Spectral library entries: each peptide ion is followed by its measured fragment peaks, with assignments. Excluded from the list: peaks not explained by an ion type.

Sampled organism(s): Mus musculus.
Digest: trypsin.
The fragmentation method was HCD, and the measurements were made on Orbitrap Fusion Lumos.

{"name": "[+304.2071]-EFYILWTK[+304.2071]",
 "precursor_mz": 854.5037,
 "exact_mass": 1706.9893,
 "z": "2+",
 "peak_list": {"120.081": [20, "F immonium"], "136.076": [31, "Y immonium"], "159.092": [11, "W immonium"], "227.176": [7, "internal-IL"], "305.215": [70, "tag ion"], "311.141": [8, "internal-FY"], "406.263": [16, "a1"], "434.258": [75, "b1"], "451.320": [100, "y1"], "552.368": [56, "y2"], "553.329": [8, "a2"], "581.327": [63, "b2"], "716.394": [30, "a3"], "738.449": [53, "y3"], "744.390": [93, "b3"], "829.481": [14, "a4"], "851.534": [39, "y4"], "857.473": [68, "b4"], "970.560": [57, "b5"], "971.565": [57, "b5+i"]}}
Estimated confidence: 99%

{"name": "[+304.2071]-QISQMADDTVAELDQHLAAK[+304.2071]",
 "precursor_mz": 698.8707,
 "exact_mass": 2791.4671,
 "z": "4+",
 "peak_list": {"101.071": [8, "Q immonium"], "104.053": [22, "M immonium"], "110.071": [7, "H immonium"], "216.098": [7, "internal-SQ"], "217.081": [6, "internal-DT"], "251.150": [6, "internal-HL"], "305.215": [8, "tag ion"], "314.097": [11, "internal-DDT-H2O"], "332.109": [11, "internal-DDT"], "403.146": [9, "internal-ADDT"], "422.272": [11, "y5²⁺"], "433.138": [6, "internal-MADD"], "433.273": [74, "b1"], "451.320": [43, "y1"], "486.302": [7, "y6²⁺"], "522.357": [51, "y2"], "543.815": [11, "y7²⁺"], "546.357": [52, "b2"], "593.394": [70, "y3"], "600.358": [10, "y8²⁺"], "600.859": [12, "y8²⁺+i"], "615.378": [26, "b3-H2O"], "633.389": [35, "b3"], "664.878": [6, "y9²⁺"], "706.479": [43, "y4"], "743.437": [15, "b4-H2O"], "749.934": [15, "y11²⁺"], "761.448": [100, "b4"], "843.534": [16, "y5"], "892.484": [23, "b5"], "915.486": [6, "y14²⁺"], "915.983": [9, "y14²⁺+i"], "951.001": [7, "y15²⁺"], "963.529": [12, "b6"], "1078.547": [10, "b7"], "1086.622": [8, "y7"], "1193.578": [6, "b8"]}}
Estimated confidence: 90%

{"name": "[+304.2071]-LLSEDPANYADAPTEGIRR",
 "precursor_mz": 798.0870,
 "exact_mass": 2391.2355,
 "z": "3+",
 "peak_list": {"136.076": [4, "Y immonium"], "169.097": [5, "internal-PA"], "175.119": [17, "y1"], "251.167": [6, "y4²⁺"], "283.141": [8, "internal-PAN"], "305.215": [5, "tag ion"], "414.737": [7, "y7²⁺"], "418.298": [13, "b1"], "450.257": [71, "y8²⁺"], "464.175": [4, "internal-NYAD"], "484.302": [4, "y4-NH3"], "501.325": [5, "y4"], "531.384": [10, "b2"], "618.412": [6, "b3"], "624.823": [8, "y11²⁺"], "632.266": [7, "internal-PANYAD"], "714.397": [4, "y6-NH3"], "747.458": [5, "b4"], "756.885": [6, "y14-H2O²⁺"], "757.368": [5, "y14-NH3²⁺"], "765.888": [100, "y14²⁺"], "811.446": [9, "y7-NH3"], "862.487": [56, "b5"], "882.484": [9, "y8-NH3"], "899.508": [26, "y8"], "997.509": [9, "y9-NH3"], "1068.540": [5, "y10-NH3"], "1144.623": [6, "b8"], "1493.738": [4, "b11"], "1530.766": [6, "y14"]}}
Estimated confidence: 99%

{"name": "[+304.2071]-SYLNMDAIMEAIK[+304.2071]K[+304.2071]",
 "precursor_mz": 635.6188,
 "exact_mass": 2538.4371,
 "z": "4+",
 "peak_list": {"104.053": [26, "M immonium"], "246.091": [11, "internal-NM"], "247.075": [18, "internal-MD"], "261.091": [14, "internal-ME"], "305.215": [14, "tag ion"], "318.113": [8, "internal-MDA"], "332.128": [8, "internal-MEA"], "361.118": [17, "internal-NMD"], "392.248": [14, "b1"], "442.315": [56, "y2²⁺"], "451.321": [46, "y1"], "498.858": [52, "y3²⁺"], "534.376": [62, "y4²⁺"], "555.311": [67, "b2"], "589.892": [9, "y5-H2O²⁺"], "598.898": [72, "y5²⁺"], "640.401": [6, "a3"], "664.418": [100, "y6²⁺"], "668.395": [72, "b3"], "720.960": [21, "y7²⁺"], "754.440": [5, "a4"], "756.479": [10, "y8²⁺"], "782.439": [100, "b4"], "813.996": [8, "y9²⁺"], "913.477": [8, "b5"], "1028.506": [37, "b6"], "1082.519": [6, "b7-NH3"], "1099.544": [62, "b7"], "1212.623": [10, "b8"]}}
Estimated confidence: 99%

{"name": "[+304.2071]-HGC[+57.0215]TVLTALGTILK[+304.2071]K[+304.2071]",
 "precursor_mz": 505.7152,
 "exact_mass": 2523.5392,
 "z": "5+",
 "peak_list": {"305.215": [15, "tag ion"], "330.166": [15, "b3²⁺"], "371.685": [51, "b4-H2O²⁺"], "380.690": [38, "b4²⁺"], "421.219": [31, "b5-H2O²⁺"], "430.225": [51, "b5²⁺"], "442.275": [9, "b1"], "442.315": [53, "y2²⁺"], "451.320": [38, "y1"], "486.767": [23, "b6²⁺"], "498.857": [72, "y3²⁺"], "499.298": [4, "b2"], "528.285": [100, "b7-H2O²⁺"], "537.290": [15, "b7²⁺"], "555.400": [15, "y4²⁺"], "563.804": [28, "b8-H2O²⁺"], "572.809": [12, "b8²⁺"], "625.429": [14, "y6-H2O²⁺"], "634.434": [20, "y6²⁺"], "659.325": [5, "b3"], "681.968": [6, "y7-H2O²⁺"], "760.373": [5, "b4"], "859.443": [11, "b5"], "972.529": [5, "b6"]}}
Estimated confidence: 99%